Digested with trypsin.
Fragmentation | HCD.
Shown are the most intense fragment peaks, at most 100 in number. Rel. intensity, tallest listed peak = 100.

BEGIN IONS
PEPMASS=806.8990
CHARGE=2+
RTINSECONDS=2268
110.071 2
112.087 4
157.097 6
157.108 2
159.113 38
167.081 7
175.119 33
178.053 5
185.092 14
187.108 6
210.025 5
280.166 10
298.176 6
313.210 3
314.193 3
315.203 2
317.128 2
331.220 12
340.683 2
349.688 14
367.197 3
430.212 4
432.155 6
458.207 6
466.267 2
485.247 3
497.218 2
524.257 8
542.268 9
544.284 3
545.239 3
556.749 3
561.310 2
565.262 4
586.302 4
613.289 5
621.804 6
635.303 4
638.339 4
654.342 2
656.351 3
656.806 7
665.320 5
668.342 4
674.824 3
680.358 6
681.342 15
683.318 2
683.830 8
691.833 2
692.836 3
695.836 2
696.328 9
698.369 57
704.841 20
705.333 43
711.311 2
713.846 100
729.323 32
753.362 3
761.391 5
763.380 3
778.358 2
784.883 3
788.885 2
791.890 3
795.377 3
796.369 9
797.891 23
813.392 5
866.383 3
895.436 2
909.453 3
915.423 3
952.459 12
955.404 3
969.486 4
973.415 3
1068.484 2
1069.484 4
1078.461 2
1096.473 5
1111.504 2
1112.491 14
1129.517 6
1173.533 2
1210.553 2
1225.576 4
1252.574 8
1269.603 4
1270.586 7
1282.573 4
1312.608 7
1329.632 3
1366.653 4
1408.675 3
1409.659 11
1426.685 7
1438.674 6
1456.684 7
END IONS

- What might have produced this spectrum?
  SVPSLC[Carbamidomethyl]GVDHTERR (0.99)

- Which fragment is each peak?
  y12++ 713.846
y5+ 698.369
y12-NH3++ 705.333
a2+ 159.113
y1+ 175.119
precursor-H2O++ 797.891
y12-H2O++ 704.841
y5-NH3+ 681.342
internal PS 185.092
y9-NH3+ 1112.491
y2+ 331.220
y8-NH3+ 952.459
y12-NH3+ 1409.659
internal PSL-H2O 280.166
y6-NH3+ 796.369
internal HTER 524.257
y12+ 1426.685
internal PS-H2O 167.081
y11-NH3++ 656.806
y11-NH3+ 1312.608
internal C[Carbamidomethyl]GVD 432.155
b2+ 187.108
y9+ 1129.517
b13+ 1438.674
y5-H2O+ 680.358
internal PSL 298.176
y10++ 621.804
internal PSLC[Carbamidomethyl] 458.207
internal GV 157.097
y10-NH3++ 613.289
y6+ 813.392
y11++ 665.320
y8+ 969.486
y9++ 565.262
y10-NH3+ 1225.576
Imm-R-NH3 112.087
b12+ 1282.573
internal LC[Carbamidomethyl]GV 430.212
y9-NH3++ 556.749
y11+ 1329.632
y13++ 763.380
y2-H2O+ 313.210
y8++ 485.247
y4-NH3+ 544.284
b9+ 915.423
y2-NH3+ 314.193
y12-H2O+ 1408.675
b7-H2O+ 683.318
Imm-H 110.071
y1-H2O+ 157.108
b5-H2O+ 466.267
y7-NH3+ 895.436
y4+ 561.310
y9-H2O+ 1111.504
internal C[Carbamidomethyl]GV 317.128

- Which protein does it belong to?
  Protein kinase C gamma type (Prkcg, P63318, Mus musculus), residues 145 to 158.

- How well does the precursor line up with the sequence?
  A theoretical m/z of 806.8966 puts the error at +2.9 ppm.

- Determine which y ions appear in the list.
  y1, y2, y4, y5, y6, y8, y9, y10, y11, y12 and y13.

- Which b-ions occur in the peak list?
  b2, b9, b12 and b13.